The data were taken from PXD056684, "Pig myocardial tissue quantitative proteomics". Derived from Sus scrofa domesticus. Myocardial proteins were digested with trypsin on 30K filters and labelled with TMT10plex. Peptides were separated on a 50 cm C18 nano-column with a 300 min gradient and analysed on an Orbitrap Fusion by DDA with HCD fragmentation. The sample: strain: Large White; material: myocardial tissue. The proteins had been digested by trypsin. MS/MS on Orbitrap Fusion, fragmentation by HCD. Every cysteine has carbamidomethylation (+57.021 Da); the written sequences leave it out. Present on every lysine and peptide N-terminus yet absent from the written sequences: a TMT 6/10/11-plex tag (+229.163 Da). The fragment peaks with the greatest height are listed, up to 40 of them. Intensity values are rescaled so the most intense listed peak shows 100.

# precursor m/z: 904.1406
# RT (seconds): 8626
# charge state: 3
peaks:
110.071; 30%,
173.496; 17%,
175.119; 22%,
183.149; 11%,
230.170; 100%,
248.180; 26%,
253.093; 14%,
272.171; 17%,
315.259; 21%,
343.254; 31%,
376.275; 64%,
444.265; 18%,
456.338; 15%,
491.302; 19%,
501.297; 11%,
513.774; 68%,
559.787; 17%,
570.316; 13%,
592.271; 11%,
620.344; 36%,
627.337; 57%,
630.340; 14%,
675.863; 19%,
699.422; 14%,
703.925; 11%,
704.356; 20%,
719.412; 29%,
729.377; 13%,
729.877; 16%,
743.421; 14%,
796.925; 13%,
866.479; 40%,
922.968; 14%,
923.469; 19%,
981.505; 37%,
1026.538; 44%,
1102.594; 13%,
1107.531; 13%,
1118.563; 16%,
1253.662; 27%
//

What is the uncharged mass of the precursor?
Neutral mass = 3 × (m/z − 1.00728) = 2709.400 Da.

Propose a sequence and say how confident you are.
RDELPADLNPLEHDFVEDK, near certain

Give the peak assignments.
110.071 [imm H], 230.170 [cleaved tag], 253.093 [int HD], 376.275 [y1], 491.302 [y2], 501.297 [b2], 513.774 [b7²⁺], 559.787 [y7²⁺], 570.316 [b8²⁺], 592.271 [int PLEHD], 620.344 [y3], 627.337 [b9²⁺], 630.340 [b3], 675.863 [b10²⁺], 719.412 [y4], 729.377 [y10²⁺], 729.877 [y10²⁺ M+1], 743.421 [b4], 796.925 [b12²⁺], 866.479 [y5], 922.968 [b14²⁺], 923.469 [b14²⁺ M+1], 981.505 [y6], 1026.538 [b7], 1118.563 [y7], 1253.662 [b9]